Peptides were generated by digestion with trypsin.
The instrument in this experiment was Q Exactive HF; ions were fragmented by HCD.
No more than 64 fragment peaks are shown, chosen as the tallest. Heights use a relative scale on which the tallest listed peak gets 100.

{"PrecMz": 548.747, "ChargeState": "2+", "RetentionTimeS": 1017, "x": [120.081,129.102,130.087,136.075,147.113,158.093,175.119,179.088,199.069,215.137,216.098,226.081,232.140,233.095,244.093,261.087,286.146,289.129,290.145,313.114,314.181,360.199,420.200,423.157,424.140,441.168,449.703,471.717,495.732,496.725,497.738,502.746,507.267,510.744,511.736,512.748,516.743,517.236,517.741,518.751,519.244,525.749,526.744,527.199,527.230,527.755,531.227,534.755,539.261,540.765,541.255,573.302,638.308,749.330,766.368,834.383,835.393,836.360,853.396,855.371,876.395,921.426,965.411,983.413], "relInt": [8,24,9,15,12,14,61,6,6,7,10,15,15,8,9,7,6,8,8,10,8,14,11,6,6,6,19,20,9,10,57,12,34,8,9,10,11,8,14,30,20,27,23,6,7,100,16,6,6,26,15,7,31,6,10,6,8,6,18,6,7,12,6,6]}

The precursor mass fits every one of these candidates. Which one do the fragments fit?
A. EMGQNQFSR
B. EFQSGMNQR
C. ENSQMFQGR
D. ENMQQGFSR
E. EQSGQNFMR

Answer C: ENSQMFQGR. Matched b and y ions: 2 for A, 1 for B, 8 for C, 3 for D and 2 for E.

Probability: 0.99
Assignments: imm(F) 120.08 | y1-NH3 158.09 | y1 175.12 | a2 216.10 | b2-H2O 226.08 | y2 232.14 | b2 244.09 | b3-H2O 313.11 | y3 360.20 | b4-H2O 441.17 | y4 507.27 | y5 638.31 | y6 766.37 | y7-H2O 835.39 | y7 853.40